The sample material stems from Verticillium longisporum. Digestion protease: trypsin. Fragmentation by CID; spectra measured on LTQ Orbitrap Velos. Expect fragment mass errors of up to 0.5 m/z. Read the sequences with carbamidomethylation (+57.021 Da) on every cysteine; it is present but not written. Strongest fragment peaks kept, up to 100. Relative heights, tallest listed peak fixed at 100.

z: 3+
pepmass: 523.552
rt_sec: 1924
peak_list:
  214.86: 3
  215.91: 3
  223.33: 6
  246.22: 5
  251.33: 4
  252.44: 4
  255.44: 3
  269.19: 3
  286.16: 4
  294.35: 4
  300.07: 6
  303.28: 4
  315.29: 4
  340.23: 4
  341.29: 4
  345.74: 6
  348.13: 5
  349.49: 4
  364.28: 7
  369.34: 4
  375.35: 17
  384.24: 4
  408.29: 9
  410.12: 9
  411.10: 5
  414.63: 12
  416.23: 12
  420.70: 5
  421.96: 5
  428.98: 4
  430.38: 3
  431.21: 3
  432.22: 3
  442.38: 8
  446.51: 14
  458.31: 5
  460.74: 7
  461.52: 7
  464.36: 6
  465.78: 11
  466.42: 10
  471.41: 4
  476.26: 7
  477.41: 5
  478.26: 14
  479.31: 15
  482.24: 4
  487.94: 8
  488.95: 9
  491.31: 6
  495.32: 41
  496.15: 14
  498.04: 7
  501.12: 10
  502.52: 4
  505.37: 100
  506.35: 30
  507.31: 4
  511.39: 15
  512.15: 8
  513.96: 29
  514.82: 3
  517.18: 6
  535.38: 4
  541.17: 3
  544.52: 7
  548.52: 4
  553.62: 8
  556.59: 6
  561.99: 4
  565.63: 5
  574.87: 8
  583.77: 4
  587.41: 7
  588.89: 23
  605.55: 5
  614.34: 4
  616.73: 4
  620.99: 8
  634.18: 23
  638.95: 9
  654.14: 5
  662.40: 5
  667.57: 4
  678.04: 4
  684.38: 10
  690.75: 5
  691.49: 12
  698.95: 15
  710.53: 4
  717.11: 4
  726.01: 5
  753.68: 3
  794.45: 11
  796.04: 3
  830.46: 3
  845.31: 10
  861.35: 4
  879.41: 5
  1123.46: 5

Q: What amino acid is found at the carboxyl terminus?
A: Arginine, symbol R.

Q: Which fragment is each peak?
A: 246.22 y2, 375.35 y3, 698.95 y11++, 466.42 y11+++, 879.41 b7, 1123.46 b9, 511.39 y8-H2O++, 488.95 b8-H2O++, 588.89 y9++ or b10-H2O++

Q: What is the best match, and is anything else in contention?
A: DGGYHYWDEAEAR [confident, 99%]